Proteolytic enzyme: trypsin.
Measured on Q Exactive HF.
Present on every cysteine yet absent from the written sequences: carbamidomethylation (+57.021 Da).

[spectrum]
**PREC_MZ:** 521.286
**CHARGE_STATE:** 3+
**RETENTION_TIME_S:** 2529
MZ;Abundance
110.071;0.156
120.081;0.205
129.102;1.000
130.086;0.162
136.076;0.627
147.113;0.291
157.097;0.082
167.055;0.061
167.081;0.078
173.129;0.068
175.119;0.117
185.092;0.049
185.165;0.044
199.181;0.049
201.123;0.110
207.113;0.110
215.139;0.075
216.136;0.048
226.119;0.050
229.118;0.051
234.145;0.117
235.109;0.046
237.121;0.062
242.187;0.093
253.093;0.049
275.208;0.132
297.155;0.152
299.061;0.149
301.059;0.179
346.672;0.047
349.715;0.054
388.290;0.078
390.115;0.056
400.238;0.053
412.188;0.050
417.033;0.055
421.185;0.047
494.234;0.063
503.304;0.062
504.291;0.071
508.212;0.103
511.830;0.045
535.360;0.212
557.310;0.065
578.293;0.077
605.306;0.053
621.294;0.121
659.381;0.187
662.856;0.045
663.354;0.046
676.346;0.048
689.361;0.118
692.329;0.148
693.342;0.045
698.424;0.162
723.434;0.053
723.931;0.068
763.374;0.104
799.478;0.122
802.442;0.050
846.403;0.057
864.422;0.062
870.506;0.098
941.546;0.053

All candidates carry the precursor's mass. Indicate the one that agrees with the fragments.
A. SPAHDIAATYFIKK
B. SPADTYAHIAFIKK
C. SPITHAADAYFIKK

A

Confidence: confident, 99%
Annotation: immonium H (110.071), immonium F (120.081), y1-H2O+ (129.102), y1-NH3+ (130.086), immonium Y (136.076), y1+ (147.113), a2+ (157.097), b2-H2O+ (167.081), b2+ (185.092), internal DI-CO (201.123), internal DI (229.118), internal IK (242.187), internal HD (253.093), y2+ (275.208), b7++ (346.672), y5++ (349.715), y3+ (388.290), y6++ (400.238), internal TYF (412.188), internal PAHD (421.185), b5+ (508.212), y4+ (535.360), internal PAHDIA (605.306), b6+ (621.294), b7+ (692.329), y5+ (698.424), b8+ (763.374), y6+ (799.478), b9-H2O+ (846.403), b9+ (864.422), y7+ (870.506), y8+ (941.546)